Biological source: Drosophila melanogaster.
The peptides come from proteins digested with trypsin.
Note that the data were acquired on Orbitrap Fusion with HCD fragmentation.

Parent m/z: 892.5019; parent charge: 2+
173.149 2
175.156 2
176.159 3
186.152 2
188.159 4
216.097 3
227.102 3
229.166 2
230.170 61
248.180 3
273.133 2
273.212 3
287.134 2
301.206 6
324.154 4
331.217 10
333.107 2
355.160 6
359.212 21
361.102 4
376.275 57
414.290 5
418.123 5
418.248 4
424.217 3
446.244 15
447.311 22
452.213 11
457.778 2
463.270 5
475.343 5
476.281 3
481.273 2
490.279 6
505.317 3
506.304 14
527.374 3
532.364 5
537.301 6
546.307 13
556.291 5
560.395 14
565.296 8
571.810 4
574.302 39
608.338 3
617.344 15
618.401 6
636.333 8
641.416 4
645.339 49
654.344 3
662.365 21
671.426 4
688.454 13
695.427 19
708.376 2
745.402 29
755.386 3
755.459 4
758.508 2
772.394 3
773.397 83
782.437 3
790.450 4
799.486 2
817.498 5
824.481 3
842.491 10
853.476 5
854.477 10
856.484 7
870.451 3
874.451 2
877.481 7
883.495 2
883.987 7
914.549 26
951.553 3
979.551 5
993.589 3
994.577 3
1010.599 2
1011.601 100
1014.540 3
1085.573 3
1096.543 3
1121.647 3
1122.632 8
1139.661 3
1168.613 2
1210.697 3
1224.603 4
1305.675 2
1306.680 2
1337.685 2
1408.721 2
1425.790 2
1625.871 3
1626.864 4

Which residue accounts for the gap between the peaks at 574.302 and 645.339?
The difference is 71.037, which corresponds to alanine (A), residue mass 71.037.

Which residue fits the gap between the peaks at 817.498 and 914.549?
The spacing of 97.051 matches proline (P), whose residue mass is 97.053.

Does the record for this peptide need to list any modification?
Yes, list a TMT 6/10/11-plex tag on the N-terminus and a TMT 6/10/11-plex tag on K12.

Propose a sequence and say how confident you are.
[+229.1629]-ESQAQPPEQLAK[+229.1629]
Confidence in the match: near certain

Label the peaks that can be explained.
int SQ (216.097); int PE (227.102); tag ion (230.170); int SQA (287.134); int PPE (324.154); a1+ (331.217); int PEQ (355.160); b1+ (359.212); y1+ (376.275); a2+ (418.248); b2+ (446.244); y2+ (447.311); int QPPE (452.213); y6++ (457.778); y7++ (506.304); a3+ (546.307); b3-H2O+ (556.291); y3+ (560.395); int PPEQL (565.296); b3+ (574.302); a4+ (617.344); int PPEQLA (636.333); b4+ (645.339); y4-NH3+ (671.426); y4+ (688.454); a5+ (745.402); b5-H2O+ (755.386); b5+ (773.397); y5-H2O+ (799.486); y5+ (817.498); b6+ (870.451); prec-H2O++ (883.495); prec-NH3++ (883.987); y6+ (914.549); y7-H2O+ (993.589); y7-NH3+ (994.577); y7+ (1011.601); b8+ (1096.543); y8-H2O+ (1121.647); y8-NH3+ (1122.632); y8+ (1139.661); y9+ (1210.697); b9+ (1224.603); b10+ (1337.685); b11+ (1408.721); y11+ (1425.790)

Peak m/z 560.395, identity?
mz=560.395; ion=y3+; description=the last 3 residues (LAK), charge 1+

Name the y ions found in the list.
y1, y2, y3, y4, y5, y6, y7, y8, y9 and y11.

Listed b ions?
b1, b2, b3, b4, b5, b6, b8, b9, b10 and b11.